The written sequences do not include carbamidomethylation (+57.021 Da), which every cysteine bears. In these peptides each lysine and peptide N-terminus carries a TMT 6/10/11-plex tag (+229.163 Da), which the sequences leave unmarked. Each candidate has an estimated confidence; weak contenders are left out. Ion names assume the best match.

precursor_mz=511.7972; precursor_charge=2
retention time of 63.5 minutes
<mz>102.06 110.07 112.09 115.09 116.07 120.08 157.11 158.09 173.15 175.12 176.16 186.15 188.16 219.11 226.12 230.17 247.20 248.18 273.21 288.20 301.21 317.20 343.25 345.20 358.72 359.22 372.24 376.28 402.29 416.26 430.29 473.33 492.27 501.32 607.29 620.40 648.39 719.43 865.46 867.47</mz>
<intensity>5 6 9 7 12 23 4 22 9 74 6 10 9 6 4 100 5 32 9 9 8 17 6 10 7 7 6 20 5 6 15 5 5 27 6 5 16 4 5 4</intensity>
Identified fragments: immonium E = 102.06, immonium R-NH3 = 112.09, immonium F = 120.08, y1-H2O = 157.11, y1-NH3 = 158.09, y1 = 175.12, cleaved tag = 230.17, b1 = 317.20, a2 = 402.29, b2 = 430.29, a3 = 473.33, b3 = 501.32, a4 = 620.40, b4 = 648.39, b5 = 719.43
Plausible peptides:
1. SIAFAER [low]
2. SLAFAER [low]

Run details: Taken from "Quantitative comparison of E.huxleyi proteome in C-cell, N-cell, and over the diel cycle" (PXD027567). Sampled organism(s): Emiliania huxleyi. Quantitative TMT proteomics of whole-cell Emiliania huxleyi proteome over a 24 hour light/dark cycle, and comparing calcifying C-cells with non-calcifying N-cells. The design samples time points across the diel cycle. Digestion of the proteins employed trypsin. How were the spectra acquired? On Q Exactive HF, using HCD.